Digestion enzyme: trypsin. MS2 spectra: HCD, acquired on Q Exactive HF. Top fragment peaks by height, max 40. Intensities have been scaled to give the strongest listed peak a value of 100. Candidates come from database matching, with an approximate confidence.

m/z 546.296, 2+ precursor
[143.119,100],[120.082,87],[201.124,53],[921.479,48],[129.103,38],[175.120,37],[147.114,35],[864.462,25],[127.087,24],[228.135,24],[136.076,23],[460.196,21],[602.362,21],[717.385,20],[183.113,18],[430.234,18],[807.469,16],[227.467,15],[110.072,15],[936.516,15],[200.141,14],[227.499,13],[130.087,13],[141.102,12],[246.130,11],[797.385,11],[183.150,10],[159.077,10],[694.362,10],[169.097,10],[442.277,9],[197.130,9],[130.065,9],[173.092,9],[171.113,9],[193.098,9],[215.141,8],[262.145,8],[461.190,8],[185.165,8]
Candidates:
1) [Carbamidomethyl]-LGFDTLNVR (strong, 85%)
PTMs: carbamidomethylation on the N-terminus; Elemental formula: C48H78N14O15; Calculated mass: 1090.5771 Da; Backbone bonds with an ion: 5 of 8; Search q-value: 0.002; Residues whose order the peaks leave open: T5-V8
Identified fragments: 120.08 (F immonium), 143.12 (a1), 171.11 (b1), 175.12 (y1), 197.13 (int TL-H2O), 200.14 (a2), 215.14 (int TL), 228.14 (b2), 602.36 (y5), 717.39 (y6), 864.46 (y7), 921.48 (y8)